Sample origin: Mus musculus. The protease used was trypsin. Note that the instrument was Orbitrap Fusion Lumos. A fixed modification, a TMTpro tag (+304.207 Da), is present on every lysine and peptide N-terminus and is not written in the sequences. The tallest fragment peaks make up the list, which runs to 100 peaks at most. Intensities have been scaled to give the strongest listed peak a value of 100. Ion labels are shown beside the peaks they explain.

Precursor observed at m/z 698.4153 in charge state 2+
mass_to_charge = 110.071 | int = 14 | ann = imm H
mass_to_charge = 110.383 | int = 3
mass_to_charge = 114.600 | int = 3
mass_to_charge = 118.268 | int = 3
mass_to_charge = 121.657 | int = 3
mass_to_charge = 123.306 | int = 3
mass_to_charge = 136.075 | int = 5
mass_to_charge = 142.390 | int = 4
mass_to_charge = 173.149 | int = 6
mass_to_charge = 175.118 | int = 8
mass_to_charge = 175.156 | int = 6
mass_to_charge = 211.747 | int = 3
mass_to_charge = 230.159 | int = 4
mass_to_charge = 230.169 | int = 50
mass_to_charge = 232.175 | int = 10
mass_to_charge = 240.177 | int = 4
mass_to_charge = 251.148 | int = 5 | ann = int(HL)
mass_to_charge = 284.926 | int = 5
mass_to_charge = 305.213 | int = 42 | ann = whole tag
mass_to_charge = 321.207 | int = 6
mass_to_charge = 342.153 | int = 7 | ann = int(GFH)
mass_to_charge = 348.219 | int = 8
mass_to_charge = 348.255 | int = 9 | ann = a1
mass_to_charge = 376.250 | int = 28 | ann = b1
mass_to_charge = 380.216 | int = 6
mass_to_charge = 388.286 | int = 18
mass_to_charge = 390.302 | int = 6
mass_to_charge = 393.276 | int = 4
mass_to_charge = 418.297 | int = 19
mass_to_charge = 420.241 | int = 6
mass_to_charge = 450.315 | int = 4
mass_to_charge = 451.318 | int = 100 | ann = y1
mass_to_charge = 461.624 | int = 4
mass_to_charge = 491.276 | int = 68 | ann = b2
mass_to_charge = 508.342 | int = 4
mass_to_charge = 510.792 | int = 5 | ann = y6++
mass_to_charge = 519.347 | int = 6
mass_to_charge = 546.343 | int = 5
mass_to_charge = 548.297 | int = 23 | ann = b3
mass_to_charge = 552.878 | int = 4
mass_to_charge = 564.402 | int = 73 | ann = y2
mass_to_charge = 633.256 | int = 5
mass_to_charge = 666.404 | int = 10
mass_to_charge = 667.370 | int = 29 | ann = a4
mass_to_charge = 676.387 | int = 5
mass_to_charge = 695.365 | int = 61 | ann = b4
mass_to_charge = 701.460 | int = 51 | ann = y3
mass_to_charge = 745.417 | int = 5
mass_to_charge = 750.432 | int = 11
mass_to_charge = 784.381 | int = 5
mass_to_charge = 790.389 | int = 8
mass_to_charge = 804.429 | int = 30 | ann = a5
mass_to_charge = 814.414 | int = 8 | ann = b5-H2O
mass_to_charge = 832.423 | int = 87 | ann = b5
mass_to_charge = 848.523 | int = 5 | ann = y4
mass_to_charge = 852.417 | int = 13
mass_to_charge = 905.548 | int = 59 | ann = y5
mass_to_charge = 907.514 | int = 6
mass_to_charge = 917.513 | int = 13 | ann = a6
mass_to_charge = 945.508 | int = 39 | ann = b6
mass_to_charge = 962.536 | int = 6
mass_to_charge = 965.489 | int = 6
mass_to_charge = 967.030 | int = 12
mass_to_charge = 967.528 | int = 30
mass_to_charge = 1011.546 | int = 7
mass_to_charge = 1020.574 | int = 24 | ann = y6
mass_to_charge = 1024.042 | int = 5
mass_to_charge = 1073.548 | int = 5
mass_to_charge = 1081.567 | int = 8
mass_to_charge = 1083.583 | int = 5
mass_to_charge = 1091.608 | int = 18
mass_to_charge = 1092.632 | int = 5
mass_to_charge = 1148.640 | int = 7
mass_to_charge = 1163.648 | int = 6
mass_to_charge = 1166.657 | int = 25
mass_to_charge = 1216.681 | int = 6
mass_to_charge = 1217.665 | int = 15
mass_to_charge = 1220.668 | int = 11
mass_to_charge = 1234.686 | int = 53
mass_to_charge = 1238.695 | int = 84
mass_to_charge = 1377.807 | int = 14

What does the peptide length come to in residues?
Residues: 7.

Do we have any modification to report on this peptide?
No, nothing to report.

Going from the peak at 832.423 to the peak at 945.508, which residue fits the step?
The gap comes to 113.085. The residue that fits is leucine or isoleucine (L/I), residue mass 113.084.

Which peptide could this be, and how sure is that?
ADGFHLK - 0.99

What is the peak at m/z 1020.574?
Ion: y6. m/z: 1020.574. Corresponds to the last 6 residues (DGFHLK), charge 1+.